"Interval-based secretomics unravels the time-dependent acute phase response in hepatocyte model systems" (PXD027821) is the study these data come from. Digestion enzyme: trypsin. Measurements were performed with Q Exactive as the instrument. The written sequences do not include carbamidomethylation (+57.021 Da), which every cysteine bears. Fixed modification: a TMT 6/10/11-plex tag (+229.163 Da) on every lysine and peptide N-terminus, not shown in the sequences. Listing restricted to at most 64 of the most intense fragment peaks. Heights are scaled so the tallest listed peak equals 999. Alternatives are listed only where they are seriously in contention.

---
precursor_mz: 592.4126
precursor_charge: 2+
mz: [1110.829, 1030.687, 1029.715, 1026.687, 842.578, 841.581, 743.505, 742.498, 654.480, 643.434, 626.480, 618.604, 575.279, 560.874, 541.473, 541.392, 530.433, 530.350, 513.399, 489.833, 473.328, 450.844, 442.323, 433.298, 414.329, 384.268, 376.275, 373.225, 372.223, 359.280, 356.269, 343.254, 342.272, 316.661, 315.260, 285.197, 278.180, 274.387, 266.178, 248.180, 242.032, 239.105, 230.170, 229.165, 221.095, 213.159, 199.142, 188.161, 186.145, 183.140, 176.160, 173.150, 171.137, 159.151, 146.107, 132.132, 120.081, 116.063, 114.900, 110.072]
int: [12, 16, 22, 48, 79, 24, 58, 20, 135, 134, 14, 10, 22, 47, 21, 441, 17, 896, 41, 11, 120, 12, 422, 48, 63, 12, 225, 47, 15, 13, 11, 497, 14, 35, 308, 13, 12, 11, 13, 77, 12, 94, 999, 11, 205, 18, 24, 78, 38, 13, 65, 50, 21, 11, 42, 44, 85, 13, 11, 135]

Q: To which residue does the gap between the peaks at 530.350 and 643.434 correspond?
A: With a residue mass of 113.084, leucine or isoleucine (L/I) matches the gap of 113.084.

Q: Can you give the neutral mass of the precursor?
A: 1182.811 Da [(m/z − 1.00728) × 2].

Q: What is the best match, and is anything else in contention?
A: IVVIPGK 0.99

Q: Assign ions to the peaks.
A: 230.170 intact tag | 530.350 y3 | 343.254 b1 | 541.392 b3 | 442.323 b2 | 315.260 a1 | 376.275 y1 | 654.480 b4 | 643.434 y4 | 414.329 a2 | 433.298 y2 | 513.399 a3 | 742.498 y5 | 213.159 internal VI | 626.480 a4